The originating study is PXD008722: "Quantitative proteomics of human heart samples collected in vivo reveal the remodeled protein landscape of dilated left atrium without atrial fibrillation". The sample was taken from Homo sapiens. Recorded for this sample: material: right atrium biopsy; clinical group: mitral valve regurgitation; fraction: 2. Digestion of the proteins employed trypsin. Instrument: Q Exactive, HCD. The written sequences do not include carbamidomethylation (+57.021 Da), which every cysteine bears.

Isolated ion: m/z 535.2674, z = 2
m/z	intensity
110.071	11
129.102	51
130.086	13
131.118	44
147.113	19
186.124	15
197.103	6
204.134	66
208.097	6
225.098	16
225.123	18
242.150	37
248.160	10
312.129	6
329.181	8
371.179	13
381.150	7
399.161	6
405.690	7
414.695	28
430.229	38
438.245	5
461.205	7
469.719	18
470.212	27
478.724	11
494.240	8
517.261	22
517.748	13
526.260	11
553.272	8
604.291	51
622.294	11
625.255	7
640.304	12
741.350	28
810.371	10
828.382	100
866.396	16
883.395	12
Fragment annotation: 147.113 = y1 | 204.134 = y2 | 430.229 = y4 | 517.261 = y5 | 604.291 = y6 | 741.350 = y7 | 371.179 = y7^2 | 828.382 = y8 | 414.695 = y8^2 | 478.724 = y9^2 | 242.150 = b2 | 329.181 = b3 | 553.272 = b5 | 640.304 = b6 | 866.396 = b8 | 129.102 = y1-H2O | 130.086 = y1-NH3 | 186.124 = y2-H2O | 810.371 = y8-H2O | 405.690 = y8-H2O^2 | 469.719 = y9-H2O^2 | 470.212 = y9-NH3^2 | 225.123 = b2-NH3 | 622.294 = b6-H2O | 526.260 = p-H2O^2 | 197.103 = int SH-CO | 225.098 = int SH | 312.129 = int SHS | 399.161 = int SHSS | 110.071 = imm(H)
Plausible peptides:
  LQSHSSPEGK, probability 99%
Modifications: none | Monoisotopic mass: 1068.5200 Da | Precursor error: +0.2 ppm | Explained intensity: 85% | Protein: Probable thioesterase PNKD (PNKD, Q8N490) | Species: Homo sapiens | Measured neutral mass: 1068.520 Da